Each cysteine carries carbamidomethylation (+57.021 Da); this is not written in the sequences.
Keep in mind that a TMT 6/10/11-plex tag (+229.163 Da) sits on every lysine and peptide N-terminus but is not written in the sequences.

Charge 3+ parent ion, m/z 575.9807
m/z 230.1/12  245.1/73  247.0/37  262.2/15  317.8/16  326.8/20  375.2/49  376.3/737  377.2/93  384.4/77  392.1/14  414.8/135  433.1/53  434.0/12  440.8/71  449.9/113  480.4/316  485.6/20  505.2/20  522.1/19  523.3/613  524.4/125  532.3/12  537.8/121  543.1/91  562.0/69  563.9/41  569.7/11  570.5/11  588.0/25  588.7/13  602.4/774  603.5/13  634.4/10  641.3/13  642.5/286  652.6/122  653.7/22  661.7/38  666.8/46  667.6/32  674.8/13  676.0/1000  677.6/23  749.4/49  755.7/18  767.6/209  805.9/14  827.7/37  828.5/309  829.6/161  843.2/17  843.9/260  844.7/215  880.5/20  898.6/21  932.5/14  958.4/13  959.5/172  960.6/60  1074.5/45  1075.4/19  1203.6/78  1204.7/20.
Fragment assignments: y(1) +K (376.3), y(2) +F (523.3), y(3) +E (652.6), y(4) +D (767.6), y(4)++ (384.4), y(5) +M (898.6), y(5)++ (449.9), y(6)++ +W (543.1), b(4) (642.5), b(5) +W (828.5), b(5)++ (414.8), b(6) +M (959.5), b(6)++ (480.4), b(7) +D (1074.5), b(7)++ (537.8), b(8) +E (1203.6), b(8)++ (602.4), b(9)++ +F (676.0), y(4)-H2O (749.4), y(5)-H2O (880.5), y(5)-H2O++ (440.8), b(9)-H2O++ (666.8), y(1) isotope (377.2), y(2) isotope (524.4), y(3) isotope (653.7), b(5) isotope (829.6), b(6) isotope (960.6), b(7) isotope (1075.4), b(8) isotope (1204.7)
Putative IDs:
* LAEVWMDEFK (0.99)
Error: -0.6 ppm
Order not fixed by the main ion series: L1-V4

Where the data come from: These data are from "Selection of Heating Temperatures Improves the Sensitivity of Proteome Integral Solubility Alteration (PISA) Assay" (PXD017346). The biological material was derived from Homo sapiens. The sample: material: cell line lysate. The peptides result from digestion with trypsin. Precursors were fragmented using CID; instrument: Orbitrap Fusion. Fragments were measured at unit resolution, so match them within 0.5 m/z.